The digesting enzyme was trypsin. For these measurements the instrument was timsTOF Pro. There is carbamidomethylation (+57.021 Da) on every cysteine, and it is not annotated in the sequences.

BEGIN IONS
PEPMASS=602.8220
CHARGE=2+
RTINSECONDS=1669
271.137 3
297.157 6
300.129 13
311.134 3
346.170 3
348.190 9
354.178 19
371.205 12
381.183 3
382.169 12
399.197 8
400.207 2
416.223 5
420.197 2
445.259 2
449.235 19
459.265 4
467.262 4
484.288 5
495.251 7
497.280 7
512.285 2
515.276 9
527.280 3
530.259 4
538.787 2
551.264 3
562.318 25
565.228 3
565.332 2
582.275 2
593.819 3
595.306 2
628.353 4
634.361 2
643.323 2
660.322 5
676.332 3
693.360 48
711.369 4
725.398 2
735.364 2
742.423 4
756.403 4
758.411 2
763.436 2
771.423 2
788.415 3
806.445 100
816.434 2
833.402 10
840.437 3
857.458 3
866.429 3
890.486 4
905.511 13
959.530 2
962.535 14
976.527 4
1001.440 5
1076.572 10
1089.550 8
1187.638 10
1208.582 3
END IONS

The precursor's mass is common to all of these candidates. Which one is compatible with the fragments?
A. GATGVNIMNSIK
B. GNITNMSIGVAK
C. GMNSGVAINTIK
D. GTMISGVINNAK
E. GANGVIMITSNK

Choice E (GANGVIMITSNK).

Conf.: 99%
Peak assignments:
- 348.19: y3+
- 449.24: y4+
- 562.32: y5+
- 693.36: y6+
- 806.45: y7+
- 905.51: y8+
- 962.54: y9+
- 1076.57: y10+
- 538.79: y10++
- 300.13: b4+
- 399.20: b5+
- 512.29: b6+
- 643.32: b7+
- 756.40: b8+
- 857.46: b9+
- 676.33: y6-NH3+
- 381.18: b5-H2O+
- 382.17: b5-NH3+
- 495.25: b6-NH3+
- 840.44: b9-NH3+
- 371.21: a5+
- 484.29: a6+
- 593.82: precursor-H2O++
- 459.27: internal IMIT